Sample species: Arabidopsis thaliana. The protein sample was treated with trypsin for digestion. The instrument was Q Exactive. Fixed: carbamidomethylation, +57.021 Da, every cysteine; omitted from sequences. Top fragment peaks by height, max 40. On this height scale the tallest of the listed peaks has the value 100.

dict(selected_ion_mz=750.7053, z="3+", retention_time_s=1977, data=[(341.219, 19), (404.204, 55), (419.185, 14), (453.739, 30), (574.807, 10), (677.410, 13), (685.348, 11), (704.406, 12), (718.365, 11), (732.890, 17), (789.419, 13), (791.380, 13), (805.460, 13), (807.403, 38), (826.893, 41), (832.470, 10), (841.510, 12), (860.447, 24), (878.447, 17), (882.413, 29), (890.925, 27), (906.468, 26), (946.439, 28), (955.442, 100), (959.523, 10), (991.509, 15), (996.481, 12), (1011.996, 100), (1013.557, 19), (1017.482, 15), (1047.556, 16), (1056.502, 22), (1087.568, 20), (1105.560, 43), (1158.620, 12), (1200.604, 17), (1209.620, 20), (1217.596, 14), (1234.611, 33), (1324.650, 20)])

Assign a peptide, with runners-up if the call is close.
  NLIEQAEQDYEKEKLN(deam)ER	fairly high

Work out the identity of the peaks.
419.19 = y3 | 789.42 = y6 | 1209.62 = y9 | 1324.65 = y10 | 791.38 = y12^2+ | 826.89 = y13^2+ | 890.93 = y14^2+ | 955.44 = y15^2+ | 1012.00 = y16^2+ | 341.22 = b3 | 882.41 = y14-NH3^2+ | 946.44 = y15-H2O^2+

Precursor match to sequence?
Error +5.7 ppm vs. calculated m/z 750.7010.